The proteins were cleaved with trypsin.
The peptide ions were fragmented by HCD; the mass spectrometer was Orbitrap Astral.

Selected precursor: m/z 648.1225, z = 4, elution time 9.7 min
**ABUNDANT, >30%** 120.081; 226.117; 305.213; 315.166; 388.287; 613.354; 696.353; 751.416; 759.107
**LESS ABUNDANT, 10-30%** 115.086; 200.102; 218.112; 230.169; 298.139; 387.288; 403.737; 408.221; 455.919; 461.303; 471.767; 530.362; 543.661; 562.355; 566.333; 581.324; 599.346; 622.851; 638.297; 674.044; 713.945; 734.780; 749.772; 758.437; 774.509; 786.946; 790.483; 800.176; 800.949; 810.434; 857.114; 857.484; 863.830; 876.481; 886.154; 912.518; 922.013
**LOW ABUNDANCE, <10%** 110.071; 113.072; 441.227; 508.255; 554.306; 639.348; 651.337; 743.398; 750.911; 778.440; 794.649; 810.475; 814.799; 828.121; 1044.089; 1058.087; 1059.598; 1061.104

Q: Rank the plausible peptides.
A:
1. [+304.2071]-FEDPK[+304.2071]FEVIEK[+304.2071]PQA [high]

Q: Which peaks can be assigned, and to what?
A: 120.081 = imm(F), 200.102 = y2-H2O, 218.112 = y2, 298.139 = y3-NH3, 305.213 = intact tag, 315.166 = y3, 581.324 = b2, 613.354 = b5^2, 696.353 = b3, 751.416 = b7^2, 759.107 = b11^3, 800.949 = b8^2, 857.484 = b9^2, 863.830 = parent^3, 922.013 = b10^2, 1061.104 = y13-NH3^2

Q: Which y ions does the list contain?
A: y2 and y3.